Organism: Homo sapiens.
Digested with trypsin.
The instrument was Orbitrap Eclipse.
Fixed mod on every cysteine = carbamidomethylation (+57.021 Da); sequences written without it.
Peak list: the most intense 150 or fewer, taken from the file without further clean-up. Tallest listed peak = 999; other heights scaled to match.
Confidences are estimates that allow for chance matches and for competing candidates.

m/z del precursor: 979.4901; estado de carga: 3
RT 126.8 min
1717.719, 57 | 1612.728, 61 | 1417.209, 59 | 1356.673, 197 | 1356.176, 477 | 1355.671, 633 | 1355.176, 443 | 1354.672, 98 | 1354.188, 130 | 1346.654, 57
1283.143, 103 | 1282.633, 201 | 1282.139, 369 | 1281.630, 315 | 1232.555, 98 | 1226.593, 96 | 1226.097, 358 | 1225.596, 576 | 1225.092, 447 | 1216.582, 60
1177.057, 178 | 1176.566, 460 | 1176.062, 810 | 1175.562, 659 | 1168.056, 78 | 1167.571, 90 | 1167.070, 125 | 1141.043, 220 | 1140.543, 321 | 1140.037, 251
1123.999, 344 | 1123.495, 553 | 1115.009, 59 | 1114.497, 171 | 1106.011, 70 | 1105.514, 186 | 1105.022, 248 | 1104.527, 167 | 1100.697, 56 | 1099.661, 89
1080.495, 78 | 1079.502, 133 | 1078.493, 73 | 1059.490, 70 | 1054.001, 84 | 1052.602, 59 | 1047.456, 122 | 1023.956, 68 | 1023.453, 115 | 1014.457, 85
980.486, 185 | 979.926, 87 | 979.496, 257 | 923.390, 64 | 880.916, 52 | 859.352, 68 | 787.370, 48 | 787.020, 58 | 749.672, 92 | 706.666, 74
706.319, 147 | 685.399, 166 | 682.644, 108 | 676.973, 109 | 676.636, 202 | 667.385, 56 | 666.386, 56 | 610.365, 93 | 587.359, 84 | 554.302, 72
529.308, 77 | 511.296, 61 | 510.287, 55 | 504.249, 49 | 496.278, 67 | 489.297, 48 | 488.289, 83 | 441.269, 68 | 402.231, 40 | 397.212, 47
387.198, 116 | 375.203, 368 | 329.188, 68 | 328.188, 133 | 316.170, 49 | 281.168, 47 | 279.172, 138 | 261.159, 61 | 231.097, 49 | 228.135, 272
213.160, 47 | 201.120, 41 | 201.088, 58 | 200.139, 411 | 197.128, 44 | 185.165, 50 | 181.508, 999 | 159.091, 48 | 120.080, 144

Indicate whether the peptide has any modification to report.
No.

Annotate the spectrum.
imm. F = 120.080, imm. W = 159.091, internal-LV-CO = 185.165, a2 = 200.139, internal-LV = 213.160, b2 = 228.135, y2 = 231.097, internal-IF = 261.159, b3 = 375.203, y3 = 387.198, b4 = 488.289, b4+i = 489.297, b5 = 587.359, precursor³⁺ = 979.496, y8 = 1047.456, y17²⁺ = 1054.001, b10 = 1099.661, y18²⁺ = 1104.527, y18²⁺+i = 1105.022, y18²⁺+2i = 1105.514, y18²⁺+3i = 1106.011, y19²⁺ = 1140.037, y19²⁺+i = 1140.543, y19²⁺+2i = 1141.043, y20²⁺ = 1175.562, y20²⁺+i = 1176.062, y20²⁺+2i = 1176.566, y21-NH3²⁺ = 1216.582, y21²⁺ = 1225.092, y21²⁺+i = 1225.596, y21²⁺+2i = 1226.097, y21²⁺+3i = 1226.593, y10 = 1232.555, y22²⁺ = 1281.630, y22²⁺+i = 1282.139, y22²⁺+2i = 1282.633, y22²⁺+3i = 1283.143, y23-NH3²⁺ = 1346.654, y23²⁺ = 1355.176, y23²⁺+i = 1355.671, y23²⁺+2i = 1356.176, y23²⁺+3i = 1356.673

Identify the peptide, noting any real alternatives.
  NIFLVAATLRPETMFGQTNCWVRPD [very high, 99%]